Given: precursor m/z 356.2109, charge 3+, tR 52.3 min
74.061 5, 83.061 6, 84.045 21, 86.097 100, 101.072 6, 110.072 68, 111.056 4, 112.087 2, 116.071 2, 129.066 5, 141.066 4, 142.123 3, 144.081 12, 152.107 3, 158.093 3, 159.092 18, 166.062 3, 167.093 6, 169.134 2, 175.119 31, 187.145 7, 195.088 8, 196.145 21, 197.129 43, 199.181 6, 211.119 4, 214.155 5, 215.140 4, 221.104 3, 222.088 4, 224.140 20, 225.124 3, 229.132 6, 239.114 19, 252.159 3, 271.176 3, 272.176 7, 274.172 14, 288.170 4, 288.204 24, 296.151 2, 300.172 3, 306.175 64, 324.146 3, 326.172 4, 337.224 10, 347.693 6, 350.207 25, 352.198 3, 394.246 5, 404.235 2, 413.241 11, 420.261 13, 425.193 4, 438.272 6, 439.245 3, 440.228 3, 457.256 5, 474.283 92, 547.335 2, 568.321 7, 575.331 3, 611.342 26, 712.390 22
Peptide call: QLITHWIR (99%)
Formula: C50H79N15O11
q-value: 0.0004
Precursor neutral mass: 1065.611 Da
What each peak is:
  86.097 imm(L/I)
  474.283 y3
  110.072 imm(H)
  306.175 y4(2+)
  197.129 internal IT-H2O
  175.119 y1
  611.342 y4
  350.207 p-H2O(3+)
  288.204 y2
  712.390 y5
  84.045 imm(Q-NH3)
  224.140 b2-H2O
  239.114 internal TH
  159.092 imm(W)
  413.241 y6(2+)
  337.224 b3-H2O
  272.176 internal WI-CO
  187.145 internal IT-CO
  229.132 y3-NH3(2+)
  347.693 y5-H2O(2+)
  438.272 b4-H2O
  101.072 a1
  214.155 a2
  457.256 y3-NH3
  74.061 imm(T)
  211.119 internal TH-CO
  215.140 internal IT
  288.170 b5-H2O(2+)
  425.193 internal THW
  225.124 b2-NH3
  271.176 y2-NH3
  324.146 internal HW
  352.198 internal ITH
  221.104 internal TH-H2O
  158.093 y1-NH3
  300.172 internal WI
  575.331 b5-H2O
  296.151 internal HW-CO
  404.235 y6-H2O(2+)
  112.087 imm(R-NH3)

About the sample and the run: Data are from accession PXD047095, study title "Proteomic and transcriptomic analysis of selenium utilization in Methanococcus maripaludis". Biological source: Methanococcus maripaludis. The study asks which genes and proteins of the methanogenic archaeon Methanococcus maripaludis respond to selenium supply. Five replicate cultures grown with selenite (culture 0) were serially passaged eight times in selenium-free medium (cultures 1 to 8), and the proteome and transcriptome of selenium-adequate and selenium-depleted cells were compared. Selenium sources and putative transporter mutants were further tested with a reporter strain. Conditions of this sample: strain: JJ (DSM 2067); genome: CP026606; material: cells; medium: McSe medium. Peptides were generated by digestion with trypsin. Which instrument and fragmentation? Q Exactive and HCD.